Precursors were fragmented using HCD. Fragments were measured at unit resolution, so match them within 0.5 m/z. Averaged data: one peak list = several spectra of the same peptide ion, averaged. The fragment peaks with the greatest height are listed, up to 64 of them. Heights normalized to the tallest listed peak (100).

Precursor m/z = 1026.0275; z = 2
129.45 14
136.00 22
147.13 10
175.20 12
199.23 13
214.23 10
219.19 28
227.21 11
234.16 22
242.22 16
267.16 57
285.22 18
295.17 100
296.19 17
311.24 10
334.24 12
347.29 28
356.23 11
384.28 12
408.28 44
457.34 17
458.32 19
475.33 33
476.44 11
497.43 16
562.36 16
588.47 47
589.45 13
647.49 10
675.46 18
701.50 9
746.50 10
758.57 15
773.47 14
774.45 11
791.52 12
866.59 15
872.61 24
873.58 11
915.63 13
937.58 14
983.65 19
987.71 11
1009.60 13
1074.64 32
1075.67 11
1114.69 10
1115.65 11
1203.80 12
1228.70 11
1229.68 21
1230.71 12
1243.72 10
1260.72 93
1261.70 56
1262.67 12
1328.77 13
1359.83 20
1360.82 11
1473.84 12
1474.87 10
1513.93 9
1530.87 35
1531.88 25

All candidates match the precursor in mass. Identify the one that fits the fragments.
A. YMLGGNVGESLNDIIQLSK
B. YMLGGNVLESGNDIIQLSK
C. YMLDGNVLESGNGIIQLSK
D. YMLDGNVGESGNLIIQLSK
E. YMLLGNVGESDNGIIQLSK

Choice E, YMLLGNVGESDNGIIQLSK. Matches among the b and y ions: 8 for A, 11 for B, 10 for C, 8 for D and 18 for E.

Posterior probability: 0.99
Peak labels:
147.13  y1
234.16  y2
347.29  y3
475.33  y4
588.47  y5
701.50  y6
758.57  y7
872.61  y8
987.71  y9
1074.64  y10
1203.80  y11
1260.72  y12
1359.83  y13
1473.84  y14
1530.87  y15
295.17  b2
408.28  b3
791.52  b7
457.34  y4-18
458.32  y4-17
1243.72  y12-17
675.46  b6-17
773.47  b7-18
267.16  a2
476.44  y4 isotope
589.45  y5 isotope
873.58  y8 isotope
1075.67  y10 isotope
1261.70  y12 isotope
1360.82  y13 isotope
1474.87  y14 isotope
1531.88  y15 isotope